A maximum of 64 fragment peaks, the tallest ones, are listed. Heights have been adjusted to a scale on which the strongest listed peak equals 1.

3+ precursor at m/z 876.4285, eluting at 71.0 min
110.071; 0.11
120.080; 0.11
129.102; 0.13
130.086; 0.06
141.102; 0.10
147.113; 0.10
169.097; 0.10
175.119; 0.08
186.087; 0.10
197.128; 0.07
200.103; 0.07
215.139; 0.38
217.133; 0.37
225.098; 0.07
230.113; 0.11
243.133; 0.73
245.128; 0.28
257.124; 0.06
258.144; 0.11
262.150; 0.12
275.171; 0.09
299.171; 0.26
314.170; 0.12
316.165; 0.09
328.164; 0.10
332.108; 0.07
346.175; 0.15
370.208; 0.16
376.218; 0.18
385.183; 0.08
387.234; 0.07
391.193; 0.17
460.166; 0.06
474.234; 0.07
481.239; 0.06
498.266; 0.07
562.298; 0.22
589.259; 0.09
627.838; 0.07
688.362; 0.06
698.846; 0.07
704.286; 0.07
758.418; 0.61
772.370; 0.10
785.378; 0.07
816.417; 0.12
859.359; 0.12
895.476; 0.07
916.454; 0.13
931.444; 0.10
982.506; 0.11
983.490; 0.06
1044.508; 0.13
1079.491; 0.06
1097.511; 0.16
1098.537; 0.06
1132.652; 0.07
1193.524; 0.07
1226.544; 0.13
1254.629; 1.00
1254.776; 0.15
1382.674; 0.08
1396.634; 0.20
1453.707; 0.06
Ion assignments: 147.113 y1, 275.171 y2, 376.218 y3, 562.298 y4, 758.418 y6, 895.476 y7, 982.506 y8, 698.846 y12++, 243.133 b2, 314.170 b3, 129.102 y1-H2O, 130.086 y1-NH3, 258.144 y2-NH3, 215.139 a2, 316.165 int APF, 328.164 int PFT-H2O, 332.108 int DDT, 346.175 int PFT, 460.166 int TQDD, 474.234 int PFTQ, 589.259 int PFTQD, 704.286 int PFTQDD, 110.071 imm H, 120.080 imm F
Best match: LEAPFTQDDTLGLEN[Deamidated]SHPVWTQK [highly likely, 85%]
Modifications: deamidation on N15 | Matched intensity: 42% | Protein match: Transforming acidic coiled-coil-containing protein 3 (TACC3, Q9Y6A5) | Residues: 78-100 | Measured neutral mass: 2626.264 Da | Order taken from the database: L1-E2, P4-L11, G12-N15, P18-V19

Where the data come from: Organism(s): Homo sapiens. Experimental condition: clinical group: histologically normal; time: adult; material: CD8+ T cells; extract: basic reversed-phase peptide fractionation; method: basic reversed-phase fractionation, LTQ Orbitrap Elite; fraction: 11. Proteolytic enzyme: trypsin. The fragmentation method was HCD.